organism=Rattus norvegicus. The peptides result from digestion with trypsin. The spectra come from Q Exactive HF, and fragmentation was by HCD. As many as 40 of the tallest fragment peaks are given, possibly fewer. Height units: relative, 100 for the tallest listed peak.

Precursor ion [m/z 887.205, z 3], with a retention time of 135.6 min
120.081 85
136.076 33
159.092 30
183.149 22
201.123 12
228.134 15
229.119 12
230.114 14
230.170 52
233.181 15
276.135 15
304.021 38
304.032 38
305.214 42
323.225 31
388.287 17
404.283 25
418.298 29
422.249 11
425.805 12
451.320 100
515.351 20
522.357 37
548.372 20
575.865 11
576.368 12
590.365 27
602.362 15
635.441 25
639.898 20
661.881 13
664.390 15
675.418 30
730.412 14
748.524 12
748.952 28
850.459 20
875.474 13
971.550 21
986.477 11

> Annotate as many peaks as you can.
- 451.32: y1
- 120.08: imm F
- 305.21: intact tag
- 522.36: y2
- 675.42: b7++
- 159.09: imm W
- 418.30: b1
- 748.95: b8++
- 590.37: b5++
- 635.44: y3
- 639.90: b6++
- 230.11: int TQ
- 229.12: int EV
- 201.12: int EV-CO
- 748.52: y4
- 425.81: b2++

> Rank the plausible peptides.
[TMTpro]-LK[TMTpro]AEEVAFWTQLLAK[TMTpro]
ID confidence: confident
Not ruled out: none in contention

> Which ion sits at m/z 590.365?
For m/z 590.365, the assignment is b5++: the first 5 residues (LKAEE), charge 2+.